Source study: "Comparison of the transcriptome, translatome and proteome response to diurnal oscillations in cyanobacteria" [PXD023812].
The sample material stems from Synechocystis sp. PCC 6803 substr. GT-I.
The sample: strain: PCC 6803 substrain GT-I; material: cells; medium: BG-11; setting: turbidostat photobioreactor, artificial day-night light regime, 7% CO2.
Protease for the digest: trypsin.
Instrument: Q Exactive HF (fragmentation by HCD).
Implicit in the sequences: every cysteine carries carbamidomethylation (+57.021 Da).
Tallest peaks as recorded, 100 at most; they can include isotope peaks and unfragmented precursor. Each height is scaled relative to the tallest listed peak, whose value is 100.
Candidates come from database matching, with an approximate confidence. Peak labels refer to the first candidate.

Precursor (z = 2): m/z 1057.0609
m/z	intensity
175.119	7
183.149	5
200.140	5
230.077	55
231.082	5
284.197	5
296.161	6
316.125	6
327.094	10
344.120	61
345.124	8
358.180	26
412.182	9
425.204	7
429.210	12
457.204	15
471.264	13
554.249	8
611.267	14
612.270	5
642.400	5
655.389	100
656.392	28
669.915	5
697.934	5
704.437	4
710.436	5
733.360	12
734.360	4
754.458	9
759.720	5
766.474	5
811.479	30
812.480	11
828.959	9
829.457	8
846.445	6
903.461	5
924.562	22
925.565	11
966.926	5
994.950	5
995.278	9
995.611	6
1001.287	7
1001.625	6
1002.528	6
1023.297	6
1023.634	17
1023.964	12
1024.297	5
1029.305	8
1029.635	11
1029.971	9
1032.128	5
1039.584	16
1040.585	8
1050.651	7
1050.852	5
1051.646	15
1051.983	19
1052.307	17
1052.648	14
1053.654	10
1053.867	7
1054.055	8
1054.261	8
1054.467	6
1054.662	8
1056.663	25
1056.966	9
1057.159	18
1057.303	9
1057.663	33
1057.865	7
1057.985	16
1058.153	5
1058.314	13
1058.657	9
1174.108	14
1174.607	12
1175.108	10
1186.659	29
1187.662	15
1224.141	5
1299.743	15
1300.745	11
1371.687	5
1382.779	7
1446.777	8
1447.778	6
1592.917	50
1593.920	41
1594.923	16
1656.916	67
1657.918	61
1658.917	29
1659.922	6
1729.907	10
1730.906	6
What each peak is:
  175.119 y1
  230.077 b2
  231.082 b2 M+1
  316.125 a3
  327.094 b3-NH3
  344.120 b3
  345.124 b3 M+1
  358.180 int. PIM(+15.99)
  429.210 a4
  457.204 b4
  471.264 int. IPIM(+15.99)
  655.389 y6
  656.392 y6 M+1
  733.360 int. PIM(+15.99)IFD
  734.360 int. PIM(+15.99)IFD M+1
  754.458 y7
  811.479 y8
  812.480 y8 M+1
  828.959 y15(2+)
  829.457 y15(2+) M+1
  924.562 y9
  925.565 y9 M+1
  1039.584 y10
  1040.585 y10 M+1
  1186.659 y11
  1187.662 y11 M+1
  1299.743 y12
  1300.745 y12 M+1
  1382.779 y13-CH4SO
  1446.777 y13
  1447.778 y13 M+1
  1592.917 y15-CH4SO
  1593.920 y15-CH4SO M+1
  1594.923 y15-CH4SO M+2
  1656.916 y15
  1657.918 y15 M+1
  1658.917 y15 M+2
  1659.922 y15 M+3
Sequence: DNNIPIM(+15.99)IFDLGVPGNIVR (confidence 99%)
Mods: oxidation on M7
Error: +1.6 ppm
Share of listed intensity explained: 61%
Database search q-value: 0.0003
Measured neutral mass: 2112.107 Da